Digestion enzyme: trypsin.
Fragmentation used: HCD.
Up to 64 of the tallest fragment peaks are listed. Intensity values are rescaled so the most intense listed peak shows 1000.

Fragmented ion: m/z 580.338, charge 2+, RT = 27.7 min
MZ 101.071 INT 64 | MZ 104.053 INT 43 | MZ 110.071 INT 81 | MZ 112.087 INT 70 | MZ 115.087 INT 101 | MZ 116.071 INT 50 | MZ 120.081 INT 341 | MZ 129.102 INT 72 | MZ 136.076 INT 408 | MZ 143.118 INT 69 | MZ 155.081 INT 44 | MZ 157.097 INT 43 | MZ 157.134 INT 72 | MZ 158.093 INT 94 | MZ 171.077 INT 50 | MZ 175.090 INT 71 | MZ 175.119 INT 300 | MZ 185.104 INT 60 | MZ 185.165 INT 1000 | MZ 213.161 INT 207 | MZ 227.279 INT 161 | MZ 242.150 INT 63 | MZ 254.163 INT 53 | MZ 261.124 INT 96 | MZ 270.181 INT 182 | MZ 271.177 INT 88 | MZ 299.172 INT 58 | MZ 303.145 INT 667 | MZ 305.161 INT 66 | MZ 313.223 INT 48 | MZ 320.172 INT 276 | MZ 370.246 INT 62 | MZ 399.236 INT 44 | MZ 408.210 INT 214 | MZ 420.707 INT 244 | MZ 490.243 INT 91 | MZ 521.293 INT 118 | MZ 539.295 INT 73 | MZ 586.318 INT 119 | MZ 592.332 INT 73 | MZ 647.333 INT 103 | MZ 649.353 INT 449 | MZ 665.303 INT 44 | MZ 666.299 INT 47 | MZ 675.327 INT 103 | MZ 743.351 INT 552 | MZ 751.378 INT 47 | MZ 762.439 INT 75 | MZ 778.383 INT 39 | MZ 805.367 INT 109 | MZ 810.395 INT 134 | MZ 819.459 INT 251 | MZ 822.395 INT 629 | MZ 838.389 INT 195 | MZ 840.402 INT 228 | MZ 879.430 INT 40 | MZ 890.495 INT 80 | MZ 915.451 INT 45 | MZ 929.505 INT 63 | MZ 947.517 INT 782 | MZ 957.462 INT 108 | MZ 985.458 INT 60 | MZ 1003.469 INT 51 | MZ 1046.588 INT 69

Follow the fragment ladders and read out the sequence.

From precursor m/z 580.338 and charge 2+, the neutral mass comes to 1158.661 Da.

The y-ion series, read from the C-terminus, with a start of 19.018 (water plus a proton):
y? 408.210: +389.192 = a gap that this step does not resolve
y? 521.293: +113.083 = L/I
y? 592.332: +71.039 = A
y? 649.353: +57.021 = G
y? 762.439: +113.086 = L/I
y? 819.459: +57.020 = G
y? 890.495: +71.036 = A
y? 947.517: +57.022 = G
y? 1046.588: +99.071 = V
Delta (MH+ - last y): 113.08 = L/I

The b-ion series, read from the N-terminus, with a start of 1.007 (one proton):
b2 213.161: +212.154 = a mass that would fit L/I + V
b3 270.181: +57.020 = G

Reading, N- to C-terminus: LVGAGLGAL[389.192 Da] (unresolved stretches are given as masses). Read L as L or I.

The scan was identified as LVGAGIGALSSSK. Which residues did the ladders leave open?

Gap 389.192 -> SSSK (389.191)
Total: 1158.661 Da calculated, 1158.661 Da from the precursor.

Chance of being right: 99%
Marked peaks: {"408.210": "y4", "521.293": "y5", "592.332": "y6", "649.353": "y7", "762.439": "y8", "819.459": "y9", "890.495": "y10", "947.517": "y11", "1046.588": "y12", "213.161": "b2", "270.181": "b3", "129.102": "y1-H2O", "929.505": "y11-H2O", "185.165": "a2", "242.150": "int(AGI)", "299.172": "int(GAGI)"}